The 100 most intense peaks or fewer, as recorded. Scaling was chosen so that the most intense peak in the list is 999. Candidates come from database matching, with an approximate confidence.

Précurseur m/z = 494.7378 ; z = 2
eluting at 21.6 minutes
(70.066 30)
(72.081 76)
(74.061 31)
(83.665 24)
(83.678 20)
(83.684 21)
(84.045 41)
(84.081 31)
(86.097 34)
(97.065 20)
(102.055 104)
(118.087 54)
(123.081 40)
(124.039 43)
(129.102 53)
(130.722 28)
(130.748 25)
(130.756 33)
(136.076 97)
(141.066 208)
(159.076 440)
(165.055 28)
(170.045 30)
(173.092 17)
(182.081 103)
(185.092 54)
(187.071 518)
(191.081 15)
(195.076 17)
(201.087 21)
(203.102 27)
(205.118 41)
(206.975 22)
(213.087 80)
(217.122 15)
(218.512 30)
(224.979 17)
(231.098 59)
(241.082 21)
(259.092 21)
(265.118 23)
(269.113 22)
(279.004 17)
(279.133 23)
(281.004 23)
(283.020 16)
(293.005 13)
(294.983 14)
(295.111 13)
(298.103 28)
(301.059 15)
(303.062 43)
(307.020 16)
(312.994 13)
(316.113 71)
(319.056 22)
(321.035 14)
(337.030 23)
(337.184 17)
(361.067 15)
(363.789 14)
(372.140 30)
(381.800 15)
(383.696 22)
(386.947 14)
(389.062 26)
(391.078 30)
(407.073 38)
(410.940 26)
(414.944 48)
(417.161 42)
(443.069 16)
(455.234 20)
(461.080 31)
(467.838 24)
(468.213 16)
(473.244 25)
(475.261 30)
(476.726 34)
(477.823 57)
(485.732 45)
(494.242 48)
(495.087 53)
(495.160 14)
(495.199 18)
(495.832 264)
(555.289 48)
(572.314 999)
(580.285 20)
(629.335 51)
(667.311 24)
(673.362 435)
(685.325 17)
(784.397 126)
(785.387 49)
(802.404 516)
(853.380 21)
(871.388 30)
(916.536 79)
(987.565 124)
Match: GEETPRNSV
Confidence in the match: near certain, 99%
Modified residues: none; Chemical formula: C39H65N13O17; Theoretical neutral mass: 987.4621 Da; Precursor mass error: -1.1 ppm; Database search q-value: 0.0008; Organism: Homo sapiens
Identified fragments:
70.066 → immonium P
72.081 → immonium V
74.061 → immonium T
84.045 → immonium E-H2O
102.055 → immonium E
118.087 → y1
159.076 → a2
187.071 → b2
203.102 → int. ET-CO
205.118 → y2
213.087 → int. ET-H2O
231.098 → int. ET
241.082 → int. EE-H2O
259.092 → int. EE
298.103 → b3-H2O
316.113 → b3
337.184 → y6++
417.161 → b4
455.234 → int. PRNS
475.261 → y4
485.732 → parent-H2O++
555.289 → y5-NH3
572.314 → y5
673.362 → y6
784.397 → y7-H2O
802.404 → y7
853.380 → b8-H2O
871.388 → b8

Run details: Biological source: Homo sapiens. Sample conditions: material: lung tumor tissue; clinical group: non-small cell lung carcinoma; extract: MHC class I immunoprecipitation (W6/32), eluted peptides. Take into account that no protease digestion was applied to these peptides. Acquired on orbitrap.